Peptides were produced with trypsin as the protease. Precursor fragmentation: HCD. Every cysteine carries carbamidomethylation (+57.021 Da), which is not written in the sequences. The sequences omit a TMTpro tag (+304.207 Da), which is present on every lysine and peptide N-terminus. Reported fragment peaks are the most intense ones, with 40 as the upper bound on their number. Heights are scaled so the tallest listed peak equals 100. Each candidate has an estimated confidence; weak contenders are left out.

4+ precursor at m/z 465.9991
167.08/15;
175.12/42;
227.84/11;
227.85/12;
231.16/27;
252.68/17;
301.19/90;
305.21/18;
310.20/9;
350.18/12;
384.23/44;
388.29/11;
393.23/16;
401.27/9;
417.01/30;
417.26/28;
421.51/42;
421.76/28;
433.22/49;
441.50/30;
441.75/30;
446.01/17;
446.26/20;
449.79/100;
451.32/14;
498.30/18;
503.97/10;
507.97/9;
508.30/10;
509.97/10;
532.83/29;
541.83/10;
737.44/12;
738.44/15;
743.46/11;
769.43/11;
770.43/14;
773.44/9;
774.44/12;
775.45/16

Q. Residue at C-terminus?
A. Arginine [R].

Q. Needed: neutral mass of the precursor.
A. (m/z − 1.00728) × 4 = 1859.967 Da.

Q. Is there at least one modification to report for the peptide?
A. Yes, this peptide has phosphorylation on S3 and phosphorylation on S5.

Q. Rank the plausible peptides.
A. RAS[+79.9663]PS[+79.9663]PPPKR [very strong]

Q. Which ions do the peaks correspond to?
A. 175.12 is y1 | 401.27 is y4(2+) | 449.79 is y5(2+) | 231.16 is b1(2+) | 350.18 is b3(2+) | 532.83 is y7-98(2+) | 301.19 is b3-98(2+) | 433.22 is b5-98(2+) | 441.50 is prec-98(4+) | 305.21 is intact tag | 441.75 is prec-98(4+) iso1

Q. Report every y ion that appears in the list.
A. y1, y4 and y5.

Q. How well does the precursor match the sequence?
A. We calculate m/z 465.9990, so the error is +0.2 ppm.

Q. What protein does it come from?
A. Serine/arginine repetitive matrix protein 1 (SRRM1, Q8IYB3), residues 624 to 633.

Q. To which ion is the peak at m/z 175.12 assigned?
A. m/z: 175.12 | Ion: y1 | Description: the last residue (R), charge 1+